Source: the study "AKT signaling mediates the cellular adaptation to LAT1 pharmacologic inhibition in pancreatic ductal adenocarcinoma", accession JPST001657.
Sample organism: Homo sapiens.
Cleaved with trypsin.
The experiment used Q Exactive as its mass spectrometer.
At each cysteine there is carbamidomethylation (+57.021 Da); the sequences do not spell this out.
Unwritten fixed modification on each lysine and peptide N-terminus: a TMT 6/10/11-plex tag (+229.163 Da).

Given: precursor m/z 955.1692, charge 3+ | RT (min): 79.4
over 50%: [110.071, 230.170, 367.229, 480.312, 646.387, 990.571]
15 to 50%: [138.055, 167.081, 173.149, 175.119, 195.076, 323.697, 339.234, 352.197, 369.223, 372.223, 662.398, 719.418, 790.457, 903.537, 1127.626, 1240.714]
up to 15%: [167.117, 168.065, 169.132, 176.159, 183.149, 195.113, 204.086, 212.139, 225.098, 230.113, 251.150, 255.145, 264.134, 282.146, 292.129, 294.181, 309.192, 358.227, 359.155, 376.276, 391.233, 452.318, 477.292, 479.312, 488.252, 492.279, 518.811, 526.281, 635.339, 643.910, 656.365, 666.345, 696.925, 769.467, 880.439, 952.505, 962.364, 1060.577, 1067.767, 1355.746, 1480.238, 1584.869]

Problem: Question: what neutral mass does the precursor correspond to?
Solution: In daltons, 2862.486, from (m/z − 1.00728) × 3.

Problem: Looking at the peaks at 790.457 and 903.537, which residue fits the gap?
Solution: With a residue mass of 113.084, leucine or isoleucine (L/I) matches the gap of 113.080.

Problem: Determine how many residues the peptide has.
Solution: Number of residues: 24.

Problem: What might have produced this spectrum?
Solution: HLPS[Phospho]PPLTQEVDLHSIAGPPVPPR (prob. 90%)

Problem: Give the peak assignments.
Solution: 367.229 (b1) | 480.312 (b2) | 230.170 (tag ion) | 990.571 (y10) | 646.387 (b4-H3PO4) | 110.071 (imm(H)) | 790.457 (y8) | 1127.626 (y11) | 369.223 (y3) | 719.418 (y7) | 352.197 (y3-NH3) | 662.398 (y6) | 903.537 (y9) | 372.223 (b5-H3PO4²⁺) | 323.697 (b4-H3PO4²⁺) | 175.119 (y1) | 1240.714 (y12) | 339.234 (a1) | 452.318 (a2) | 1355.746 (y13) | 294.181 (internal PPV) | 225.098 (internal HS) | 195.113 (internal PP) | 230.113 (internal TQ) | 255.145 (y2-NH3) | 391.233 (internal PPVP) | 666.345 (internal PPLTQE) | 477.292 (b7-H3PO4²⁺) | 1060.577 (y20²⁺) | 251.150 (internal LH) | 167.117 (internal PP-CO) | 359.155 (internal TQE) | 656.365 (b10-H3PO4²⁺) | 526.281 (b7²⁺)

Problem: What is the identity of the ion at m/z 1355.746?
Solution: m/z 1355.746 corresponds to y13, i.e. the last 13 residues (DLHSIAGPPVPPR), charge 1+.

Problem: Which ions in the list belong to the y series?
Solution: y1, y3, y6, y7, y8, y9, y10, y11, y12, y13 and y20.

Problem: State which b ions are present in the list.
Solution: b1, b2 and b7.